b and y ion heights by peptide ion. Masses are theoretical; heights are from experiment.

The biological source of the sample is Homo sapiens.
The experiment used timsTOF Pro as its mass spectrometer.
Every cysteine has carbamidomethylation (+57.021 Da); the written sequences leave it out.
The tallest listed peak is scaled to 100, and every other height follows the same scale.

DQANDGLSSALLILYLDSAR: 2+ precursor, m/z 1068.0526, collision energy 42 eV
448.215 85 y4
544.200 73 b5
561.299 81 y5
601.221 57 b6
714.305 9 b7
724.362 31 y6
837.446 46 y7
888.369 100 b9
950.531 80 y8
959.406 63 b10
1063.615 33 y9
1072.491 58 b11
1176.699 44 y10
1298.659 38 b13
1334.768 23 y12

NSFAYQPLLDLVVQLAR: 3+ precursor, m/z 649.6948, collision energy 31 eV
359.240 75 y3
420.188 70 b4
487.299 56 y4
583.251 28 b5
586.367 87 y5
618.887 100 y11 2+
685.436 33 y6
711.310 36 b6
798.520 41 y7
913.547 70 y8
1026.631 83 y9
1236.767 59 y11

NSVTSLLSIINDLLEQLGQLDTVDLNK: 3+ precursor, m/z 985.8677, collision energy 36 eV
261.156 16 y2
301.151 21 b3
374.240 43 y3
402.198 34 b4
489.230 18 b5
489.267 100 y4
523.280 24 y9 2+
551.791 24 y10 2+
588.335 53 y5
602.314 56 b6
608.333 32 y11 2+
672.362 28 y12 2+
689.383 55 y6
715.398 91 b7
736.883 35 y13 2+
793.425 40 y14 2+
802.430 14 b8
804.410 59 y7
849.967 20 y15 2+
907.481 18 y16 2+
915.515 12 b9
917.494 17 y8
964.502 47 y17 2+
1021.044 20 y18 2+
1028.599 24 b10
1045.552 54 y9
1077.586 44 y19 2+
1102.574 55 y10
1121.102 31 y20 2+
1142.642 38 b11
1177.644 23 y21 2+
1215.658 28 y11
1234.186 22 y22 2+
1257.668 23 b12
1277.702 17 y23 2+
1343.717 20 y12
1370.753 19 b13

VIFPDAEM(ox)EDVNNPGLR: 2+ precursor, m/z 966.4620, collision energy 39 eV
360.228 57 b3
442.277 100 y4
457.281 49 b4
556.320 74 y5
572.308 9 b5
643.345 70 b6
769.432 66 y7
1013.501 70 y9
1160.536 61 y10
1262.561 58 b11
1289.579 12 y11

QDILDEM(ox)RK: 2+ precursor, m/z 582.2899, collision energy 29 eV
357.177 25 b3
450.249 100 y3
579.292 60 y4
585.288 76 b5
694.319 97 y5
807.403 72 y6
920.487 11 y7
1035.514 10 y8

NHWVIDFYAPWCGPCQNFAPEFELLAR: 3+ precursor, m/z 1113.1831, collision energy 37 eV
359.240 49 y3
487.769 68 y8 2+
537.257 56 b4
538.253 80 b8 2+
650.341 91 b5
715.338 11 b11 2+
795.353 99 b12 2+
823.864 76 b13 2+
846.414 100 y14 2+
874.925 73 y15 2+
912.436 38 b7
954.940 59 y16 2+
974.531 32 y8
1016.435 52 b16 2+
1045.568 57 y9
1073.457 47 b17 2+
1075.500 56 b8
1096.506 76 y18 2+
1146.537 48 b9
1146.991 40 b18 2+
1306.679 57 y11

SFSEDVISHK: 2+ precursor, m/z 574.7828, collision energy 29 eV
235.108 72 b2
284.172 68 y2
322.140 66 b3
484.288 31 y4
566.209 80 b5
583.356 100 y5
665.278 53 b6
698.383 91 y6
778.362 23 b7
827.426 19 y7
914.458 79 y8

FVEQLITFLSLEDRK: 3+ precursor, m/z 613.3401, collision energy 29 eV
247.144 64 b2
303.214 27 y2
376.187 49 b3
418.241 53 y3
504.245 69 b4
554.803 59 y9 2+
611.346 47 y10 2+
617.329 47 b5
660.367 34 y5
667.888 32 y11 2+
731.917 36 y12 2+
747.400 80 y6
796.438 100 y13 2+
845.972 50 y14 2+
860.484 76 y7
1007.552 29 y8
1108.600 27 y9

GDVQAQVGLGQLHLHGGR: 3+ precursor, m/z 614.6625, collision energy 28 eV
272.124 61 b3
338.686 37 y6 2+
400.183 49 b4
426.221 41 y4
459.257 34 y8 2+
471.220 18 b5
487.768 60 y9 2+
539.305 22 y5
544.310 30 y10 2+
572.820 100 y11 2+
599.278 24 b6
622.355 49 y12 2+
676.364 18 y6
686.384 45 y13 2+
698.347 27 b7
721.902 69 y14 2+
755.368 15 b8
777.413 18 b15 2+
785.932 26 y15 2+
789.448 25 y7
835.466 22 y16 2+
917.506 11 y8
974.528 16 y9
1144.633 14 y11

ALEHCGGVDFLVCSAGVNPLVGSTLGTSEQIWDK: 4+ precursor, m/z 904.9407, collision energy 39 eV
262.140 68 y2
448.219 58 y3
532.256 52 y9 2+
543.737 43 b10 2+
561.303 54 y4
600.279 64 b11 2+
611.261 74 b5
639.322 55 y11 2+
649.814 57 b12 2+
689.362 24 y5
725.304 57 b7
818.404 12 y6
824.372 26 b8
837.374 73 b16 2+
886.908 59 b17 2+
905.436 69 y7
922.973 39 y17 2+
939.399 100 b9
943.930 55 b18 2+
1006.484 48 y8
1063.505 73 y9
1086.467 31 b10
1127.043 57 b22 2+
1176.589 32 y10
1199.551 52 b11
1277.625 40 b25 2+
1298.620 43 b12
1421.691 11 y13
1520.759 24 y14

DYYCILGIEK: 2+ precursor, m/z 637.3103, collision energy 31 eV
279.098 22 b2
442.161 50 b3
446.261 48 y4
559.345 73 y5
602.192 49 b4
672.429 29 y6
715.276 31 b5
832.460 100 y7
995.523 47 y8